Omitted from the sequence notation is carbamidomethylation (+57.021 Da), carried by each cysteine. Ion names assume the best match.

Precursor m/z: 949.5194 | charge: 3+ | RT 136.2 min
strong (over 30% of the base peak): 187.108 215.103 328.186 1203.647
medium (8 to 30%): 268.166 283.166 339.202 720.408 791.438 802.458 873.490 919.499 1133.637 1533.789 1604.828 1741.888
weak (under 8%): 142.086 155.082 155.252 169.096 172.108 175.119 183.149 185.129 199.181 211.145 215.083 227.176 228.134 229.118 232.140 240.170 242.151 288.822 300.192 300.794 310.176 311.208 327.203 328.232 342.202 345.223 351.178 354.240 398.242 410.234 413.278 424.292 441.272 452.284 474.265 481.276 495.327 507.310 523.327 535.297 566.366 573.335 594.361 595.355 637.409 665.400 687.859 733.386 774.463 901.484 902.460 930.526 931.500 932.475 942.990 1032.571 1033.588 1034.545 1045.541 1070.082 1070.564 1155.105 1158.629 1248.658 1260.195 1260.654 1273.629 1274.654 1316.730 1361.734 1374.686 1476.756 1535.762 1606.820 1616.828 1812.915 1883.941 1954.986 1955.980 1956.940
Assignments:
- 155.082: internal PG
- 175.119: y1
- 183.149: internal LP-CO
- 185.129: internal LA
- 187.108: a2
- 199.181: internal LL-CO
- 211.145: internal LP
- 215.103: b2
- 227.176: internal LL
- 229.118: internal DL
- 232.140: y2
- 242.151: internal LQ
- 268.166: internal LPG
- 300.192: a3
- 310.176: b3-H2O
- 327.203: internal ALAA
- 328.186: b3
- 339.202: internal PGLA
- 342.202: internal VEL
- 345.223: y3
- 351.178: internal AAAH
- 413.278: a4
- 441.272: b4
- 452.284: internal PGLAL
- 474.265: y4
- 523.327: internal PGLALA
- 573.335: y5
- 595.355: b6
- 720.408: y6
- 791.438: y7
- 901.484: y8-H2O
- 902.460: y8-NH3
- 919.499: y8
- 1032.571: y9
- 1034.545: y20(2+)
- 1070.082: y21(2+)
- 1133.637: y10
- 1155.105: y23(2+)
- 1203.647: y24(2+)
- 1248.658: y11
- 1260.195: y25(2+)
- 1316.730: y26(2+)
- 1361.734: y12
- 1476.756: y13
- 1533.789: y14
- 1604.828: y15
- 1741.888: y16
- 1812.915: y17
- 1883.941: y18
- 1954.986: y19
- 1955.980: y19+i
First choice: DVLLPGLALAAAHAGDLDTLQAFVELGR
Posterior probability: 99%
Mods: none
Chemical formula: C128H208N34O39
Precursor mass error: +0.9 ppm
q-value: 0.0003
Species: Rattus norvegicus
Neutral mass: 2845.536 Da

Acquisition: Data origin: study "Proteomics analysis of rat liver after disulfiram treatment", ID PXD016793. Sample from Rattus norvegicus. Conditions of this sample: strain: Sprague-Dawley; material: liver; treatment: disulfiram; dose: 100 mg/kg body weight; medium: standard diet; time: 12 weeks. The digesting enzyme was trypsin. MS2 spectra: HCD, acquired on Q Exactive.